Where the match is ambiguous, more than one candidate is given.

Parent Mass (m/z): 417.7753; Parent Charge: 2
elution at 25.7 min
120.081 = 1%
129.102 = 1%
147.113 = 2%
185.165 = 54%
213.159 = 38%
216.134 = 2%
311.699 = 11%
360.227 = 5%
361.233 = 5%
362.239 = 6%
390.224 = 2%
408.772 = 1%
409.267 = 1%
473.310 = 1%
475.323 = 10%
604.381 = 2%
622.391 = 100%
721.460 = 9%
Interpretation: LVFISKK (very strong)
Modified residues: none
Calculated mass: 833.5375 Da
Mass error: -1.7 ppm
Intensity explained: 99%
Measured neutral mass: 833.536 Da
Residues whose order the peaks leave open: S5-K6
Peak identities: 622.391 y5 | 185.165 a2 | 213.159 b2 | 311.699 y5 2+ | 475.323 y4 | 721.460 y6 | 362.239 y3 | 361.233 y6 2+ | 360.227 b3 | 216.134 internal-SK | 604.381 y5-H2O | 147.113 y1 | 120.081 F immonium | 129.102 y1-H2O | 408.772 parent-H2O 2+ | 473.310 b4

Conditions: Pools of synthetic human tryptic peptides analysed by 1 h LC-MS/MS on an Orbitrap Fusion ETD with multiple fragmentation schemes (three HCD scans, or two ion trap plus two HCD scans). Experimental condition: run type: standard. Fragmentation by HCD. Material: synthetic peptides.